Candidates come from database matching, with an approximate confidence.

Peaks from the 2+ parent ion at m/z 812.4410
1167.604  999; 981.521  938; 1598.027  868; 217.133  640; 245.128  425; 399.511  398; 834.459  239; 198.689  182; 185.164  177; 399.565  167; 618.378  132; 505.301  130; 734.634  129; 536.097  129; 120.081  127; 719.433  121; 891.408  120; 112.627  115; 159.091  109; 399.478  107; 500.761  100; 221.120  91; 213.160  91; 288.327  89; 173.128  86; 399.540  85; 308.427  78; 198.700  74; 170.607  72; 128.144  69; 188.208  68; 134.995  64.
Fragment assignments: imm(F) = 120.08, imm(W) = 159.09, a2+ = 185.16, b2+ = 213.16, internal-PF-CO = 217.13, internal-PF = 245.13, y5+ = 505.30, y6+ = 618.38, y7+ = 719.43, y8+ = 834.46, y9+ = 981.52, y10+ = 1167.60
Suggested sequence: VLPFWFDTISASIK - 99%
PTMs: none; Explained intensity: 57%; Bond coverage: 7 of 13; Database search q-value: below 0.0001; Observed mass: 1622.867 Da; Residues the ladder does not order: V1-L2, P3-F4, S10-K14

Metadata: The sample originates from Schistosoma mansoni. Experimental condition: material: esophageal fragment of adult worm; time: adult, 45 days after mouse infection. enzyme=trypsin. Acquisition instrument: Q Exactive HF.